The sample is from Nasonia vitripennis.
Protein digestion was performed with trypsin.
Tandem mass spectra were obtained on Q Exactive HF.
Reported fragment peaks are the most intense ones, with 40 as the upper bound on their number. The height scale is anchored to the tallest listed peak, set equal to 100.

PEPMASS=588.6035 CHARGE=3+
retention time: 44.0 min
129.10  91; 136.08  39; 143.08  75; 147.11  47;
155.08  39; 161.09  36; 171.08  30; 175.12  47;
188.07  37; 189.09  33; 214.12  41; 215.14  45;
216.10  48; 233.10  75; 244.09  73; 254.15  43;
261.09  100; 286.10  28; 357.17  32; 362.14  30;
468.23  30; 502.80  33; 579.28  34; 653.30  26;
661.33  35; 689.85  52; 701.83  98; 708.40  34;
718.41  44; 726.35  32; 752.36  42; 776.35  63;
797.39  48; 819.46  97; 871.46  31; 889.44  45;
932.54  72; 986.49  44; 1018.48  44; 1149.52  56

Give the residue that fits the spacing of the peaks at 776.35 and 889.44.
Gap 113.09: leucine or isoleucine (L/I), residue mass 113.08.

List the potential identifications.
METPGVMEIDNDEKR
How sure: 0.99

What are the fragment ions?
175.12,y1
661.33,y5
776.35,y6
889.44,y7
1018.48,y8
1149.52,y9
701.83,y12++
468.23,y12+++
752.36,y13++
261.09,b2
362.14,b3
233.10,a2
254.15,int(PGV)